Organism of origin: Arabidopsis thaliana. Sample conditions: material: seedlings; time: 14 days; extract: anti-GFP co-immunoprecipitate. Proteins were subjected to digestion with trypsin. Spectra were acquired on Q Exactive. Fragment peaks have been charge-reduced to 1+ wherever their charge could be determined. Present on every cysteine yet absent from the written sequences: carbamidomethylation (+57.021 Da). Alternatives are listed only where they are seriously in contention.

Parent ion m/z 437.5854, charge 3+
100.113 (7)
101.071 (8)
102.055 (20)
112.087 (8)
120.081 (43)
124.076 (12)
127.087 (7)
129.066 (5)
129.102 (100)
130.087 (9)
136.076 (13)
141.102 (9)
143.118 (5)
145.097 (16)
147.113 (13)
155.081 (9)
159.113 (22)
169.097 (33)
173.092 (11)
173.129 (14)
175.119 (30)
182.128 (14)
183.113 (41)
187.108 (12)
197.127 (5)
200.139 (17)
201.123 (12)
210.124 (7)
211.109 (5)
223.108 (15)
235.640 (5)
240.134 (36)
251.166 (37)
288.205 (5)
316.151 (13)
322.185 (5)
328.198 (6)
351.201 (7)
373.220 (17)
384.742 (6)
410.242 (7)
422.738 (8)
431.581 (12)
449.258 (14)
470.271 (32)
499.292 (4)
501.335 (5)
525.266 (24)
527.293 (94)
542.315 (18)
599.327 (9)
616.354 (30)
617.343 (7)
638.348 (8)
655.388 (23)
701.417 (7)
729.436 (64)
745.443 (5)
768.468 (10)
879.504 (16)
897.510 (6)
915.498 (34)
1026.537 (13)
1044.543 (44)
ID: QVSVELKGPPTR, 0.99
Elemental formula: C57H99N17O18; Calculated monoisotopic mass: 1309.7354 Da; Precursor error: -0.8 ppm; Cleavages seen: 8 of 11; Measured neutral mass: 1309.734 Da
Fragment ions:
- y5+, 527.293
- y4+, 470.271
- y1+, 175.119
- b5-H2O+, 525.266
- y6+, 655.388
- immonium E, 102.055
- y10++, 542.315
- y3+, 373.220
- a2+, 200.139
- y8-H2O+, 879.504
- y8++, 449.258
- int(SVE), 316.151
- p-H2O+++, 431.581
- y7+, 768.468
- b6-H2O+, 638.348
- immonium R-NH3, 112.087
- a1+, 101.071
- b2-H2O+, 210.124
- y6++, 328.198
- y7++, 384.742
- y8+, 897.510
- y4++, 235.640
- b2-NH3+, 211.109